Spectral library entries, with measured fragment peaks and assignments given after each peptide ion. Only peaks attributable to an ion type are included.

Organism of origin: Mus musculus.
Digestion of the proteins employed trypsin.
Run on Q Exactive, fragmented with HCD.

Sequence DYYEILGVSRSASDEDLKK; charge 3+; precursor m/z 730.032
251.103	100	a2
265.119	8	int(YE-CO)
275.208	9	y2
279.098	40	b2
293.114	29	int(YE)
388.292	14	y3
406.198	10	int(YEI)
442.161	18	b3
571.204	26	b4
618.316	14	y11^2
667.849	13	y12^2
684.288	14	b5
687.354	5	y13-H2O^2
696.361	92	y13^2
752.903	87	y14^2
809.446	63	y15^2
834.422	7	y7
864.965	8	y16-H2O^2
873.967	63	y16^2
946.492	5	y17-H2O^2
955.498	93	y17^2
Estimated confidence: 99%

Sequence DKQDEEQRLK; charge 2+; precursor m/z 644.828
129.103	69	y1-H2O
130.087	7	y1-NH3
147.113	13	y1
226.119	51	b2-H2O
244.130	36	b2
260.198	7	y2
354.177	11	b3-H2O
372.189	23	b3
416.298	7	y3
487.215	20	b4
514.261	10	y8-H2O^2
514.756	28	y8-NH3^2
523.268	34	y8^2
544.357	19	y4
571.779	21	b9^2
578.311	7	y9-H2O^2
578.807	9	y9-NH3^2
587.316	100	y9^2
635.823	46	parent-H2O^2
636.320	76	parent-NH3^2
673.401	17	y5
802.444	34	y6
900.440	7	y7-NH3
917.469	51	y7
1027.525	13	y8-H2O
1028.511	19	y8-NH3
1045.529	55	y8
Estimated confidence: 99%

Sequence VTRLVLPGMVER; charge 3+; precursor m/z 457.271
155.082	17	int(PG)
175.120	36	y1
201.124	15	b2
344.677	81	y6^2
403.230	17	y3
470.309	20	b4
534.272	20	y4
541.383	16	a5
569.379	65	b5
591.293	70	y5
654.467	28	a6
682.461	55	b6
688.346	100	y6
Estimated confidence: 99%